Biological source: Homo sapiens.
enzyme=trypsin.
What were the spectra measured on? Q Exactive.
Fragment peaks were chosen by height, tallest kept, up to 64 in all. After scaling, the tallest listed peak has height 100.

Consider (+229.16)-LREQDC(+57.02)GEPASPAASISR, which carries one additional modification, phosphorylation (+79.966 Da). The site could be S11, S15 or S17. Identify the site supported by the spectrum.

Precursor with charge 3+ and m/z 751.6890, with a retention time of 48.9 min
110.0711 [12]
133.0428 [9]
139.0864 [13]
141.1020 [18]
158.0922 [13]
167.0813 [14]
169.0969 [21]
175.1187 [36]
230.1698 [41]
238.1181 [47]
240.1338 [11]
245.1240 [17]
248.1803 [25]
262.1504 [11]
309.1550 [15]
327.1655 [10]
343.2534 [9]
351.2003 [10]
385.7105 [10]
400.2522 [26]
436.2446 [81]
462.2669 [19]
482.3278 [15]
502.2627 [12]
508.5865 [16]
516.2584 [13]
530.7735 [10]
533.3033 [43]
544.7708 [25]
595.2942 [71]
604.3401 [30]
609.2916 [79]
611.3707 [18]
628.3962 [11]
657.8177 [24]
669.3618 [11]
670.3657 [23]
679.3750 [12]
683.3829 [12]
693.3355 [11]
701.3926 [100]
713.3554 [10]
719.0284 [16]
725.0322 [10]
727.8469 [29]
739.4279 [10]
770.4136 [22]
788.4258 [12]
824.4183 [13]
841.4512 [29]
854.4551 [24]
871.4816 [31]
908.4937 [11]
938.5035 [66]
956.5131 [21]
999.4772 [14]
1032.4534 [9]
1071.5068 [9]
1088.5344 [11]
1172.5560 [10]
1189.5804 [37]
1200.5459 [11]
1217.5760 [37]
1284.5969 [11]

Ion(s) y5 at 533.3033, y6 at 604.3401 and y7 at 701.3926: match for S11, no match for S15. The observation of y5 at 533.3033, y6 at 604.3401 and y7 at 701.3926 is consistent with S11 and inconsistent with S17. The modification is assigned to S11: (+229.16)-LREQDC(+57.02)GEPAS(+79.97)PAASISR.

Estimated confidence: almost certain
Marked peaks: 175.1187 = y1, 262.1504 = y2, 462.2669 = y4, 533.3033 = y5, 604.3401 = y6, 701.3926 = y7, 351.2003 = y7^2, 343.2534 = b1, 628.3962 = b3, 871.4816 = b5, 436.2446 = b5^2, 516.2584 = b6^2, 1088.5344 = b7, 544.7708 = b7^2, 1217.5760 = b8, 609.2916 = b8^2, 657.8177 = b9^2, 693.3355 = b10^2, 158.0922 = y1-NH3, 245.1240 = y2-NH3, 683.3829 = y7-H2O, 770.4136 = y8-H3PO4, 385.7105 = y8-H3PO4^2, 841.4512 = y9-H3PO4, 938.5035 = y10-H3PO4, 1284.5969 = y13-H3PO4, 482.3278 = b2-NH3, 611.3707 = b3-NH3, 739.4279 = b4-NH3, 854.4551 = b5-NH3, 1071.5068 = b7-NH3, 1200.5459 = b8-NH3, 727.8469 = b11-H3PO4^2, 1189.5804 = a8, 719.0284 = precursor-H3PO4^3, 141.1020 = internal-PA-CO, 169.0969 = internal-PA, 240.1338 = internal-PAA, 327.1655 = internal-PAAS, 133.0428 = imm(C(cam)), 230.1698 = cleaved tag